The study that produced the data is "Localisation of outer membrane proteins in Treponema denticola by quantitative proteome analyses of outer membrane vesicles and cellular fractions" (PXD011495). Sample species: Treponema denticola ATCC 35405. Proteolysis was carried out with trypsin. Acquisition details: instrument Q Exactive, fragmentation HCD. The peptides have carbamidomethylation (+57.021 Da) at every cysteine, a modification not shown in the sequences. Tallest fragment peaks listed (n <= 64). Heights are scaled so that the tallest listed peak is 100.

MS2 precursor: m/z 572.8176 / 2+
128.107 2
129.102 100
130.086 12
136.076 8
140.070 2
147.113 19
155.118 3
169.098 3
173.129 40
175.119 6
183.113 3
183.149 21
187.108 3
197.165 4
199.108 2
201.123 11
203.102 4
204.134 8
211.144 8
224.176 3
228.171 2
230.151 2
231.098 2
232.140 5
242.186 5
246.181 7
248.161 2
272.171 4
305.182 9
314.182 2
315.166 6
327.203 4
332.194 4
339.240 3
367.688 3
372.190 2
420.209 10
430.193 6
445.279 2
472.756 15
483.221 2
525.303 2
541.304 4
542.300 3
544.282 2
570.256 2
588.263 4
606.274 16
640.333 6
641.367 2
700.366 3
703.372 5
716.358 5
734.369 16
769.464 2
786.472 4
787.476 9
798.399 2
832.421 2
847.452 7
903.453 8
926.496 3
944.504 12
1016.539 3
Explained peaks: y(1) +K (147.11), y(2) +G (204.13), y(3) +Q (332.19), y(4) +L (445.28), y(7) +GSN (703.37), y(8) +E (832.42), y(9) +A (903.45), y(10) +L (1016.54), b(2) +KL (242.19), b(7) (700.37), y(1)-H2O (129.10), y(1)-NH3 (130.09), y(2)-NH3 (187.11), y(3)-H2O (314.18), y(3)-NH3 (315.17), y(5)-NH3 (542.30), b(2)-H2O (224.18)
Peptide: KLAEGSNLQGK
Estimated probability: 90%
Calculated monoisotopic mass: 1143.6248 Da
Measured neutral mass: 1143.621 Da
Residues the ladder does not order: G5-N7